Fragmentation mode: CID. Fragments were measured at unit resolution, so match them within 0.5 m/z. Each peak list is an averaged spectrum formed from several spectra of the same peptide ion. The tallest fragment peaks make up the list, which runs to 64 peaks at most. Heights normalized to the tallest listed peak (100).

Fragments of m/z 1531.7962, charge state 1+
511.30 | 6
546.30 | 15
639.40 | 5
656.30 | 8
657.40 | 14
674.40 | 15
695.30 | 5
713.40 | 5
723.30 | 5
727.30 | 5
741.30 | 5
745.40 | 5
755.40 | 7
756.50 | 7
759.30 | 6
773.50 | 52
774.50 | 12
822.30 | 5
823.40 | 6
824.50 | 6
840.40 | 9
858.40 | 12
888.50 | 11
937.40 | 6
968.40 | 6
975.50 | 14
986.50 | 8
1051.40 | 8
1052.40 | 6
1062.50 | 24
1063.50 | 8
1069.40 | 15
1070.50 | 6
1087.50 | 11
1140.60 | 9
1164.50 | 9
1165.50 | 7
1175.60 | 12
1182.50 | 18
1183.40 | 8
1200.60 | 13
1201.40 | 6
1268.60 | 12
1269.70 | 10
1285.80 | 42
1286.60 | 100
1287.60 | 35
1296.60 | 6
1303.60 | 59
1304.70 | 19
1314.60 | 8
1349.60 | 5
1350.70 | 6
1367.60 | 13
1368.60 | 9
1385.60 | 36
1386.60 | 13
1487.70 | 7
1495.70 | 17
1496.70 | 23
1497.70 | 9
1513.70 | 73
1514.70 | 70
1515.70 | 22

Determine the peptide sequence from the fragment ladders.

Converting the precursor at m/z 1531.7962 (1+) to neutral mass gives 1530.789 Da.

The y-ion series, read from the C-terminus, with a start of 19.018 (water plus a proton):
y 546.30: +527.28 = a gap, not read here
y 674.40: +128.10 = K/Q
y 773.50: +99.10 = V
y 888.50: +115.00 = D
y 975.50: +87.00 = S
y 1062.50: +87.00 = S
y 1175.60: +113.10 = L/I
y 1303.60: +128.00 = K/Q
End of the y ladder to MH+: 228.20 = maybe D + L/I, or E + V, or M + P, or N + N; order not shown

Beginning at a proton (1.007), read the b ions from the N-terminus:
b 759.30: +758.29 = a gap, not read here
b 858.40: +99.10 = V
b 986.50: +128.10 = K/Q
b 1087.50: +101.00 = T
b 1200.60: +113.10 = L/I
b 1314.60: +114.00 = N
b 1385.60: +71.00 = A
Going from the last b ion to the whole peptide (MH+ minus water): 128.19 = K/Q

Putting the steps together: [gap 228.20](K/Q)LSSDV(K/Q)TLNA(K/Q). This is not a full sequence. L stands for leucine or isoleucine, which have the same mass.

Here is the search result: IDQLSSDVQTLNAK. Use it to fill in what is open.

- ID: calculated 228.111, observed 228.20
The peptide's calculated mass is 1530.789 Da.

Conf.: 0.99
Marked peaks:
y5: 546.30
y6-NH3: 657.40
y6: 674.40
b7-H2O: 741.30
b7: 759.30
y7: 773.50
y7 M+1: 774.50
b8-H2O: 840.40
b8: 858.40
y8: 888.50
b9-H2O: 968.40
y9: 975.50
b9: 986.50
y10: 1062.50
y10 M+1: 1063.50
b10-H2O: 1069.40
b10-H2O M+1: 1070.50
b10: 1087.50
y11: 1175.60
b11-H2O: 1182.50
b11-H2O M+1: 1183.40
b11: 1200.60
b11 M+1: 1201.40
a12: 1286.60
b12-H2O: 1296.60
y12: 1303.60
y12 M+1: 1304.70
b12: 1314.60
b13-H2O: 1367.60
b13-H2O M+1: 1368.60
b13: 1385.60
b13 M+1: 1386.60
parent-H2O: 1513.70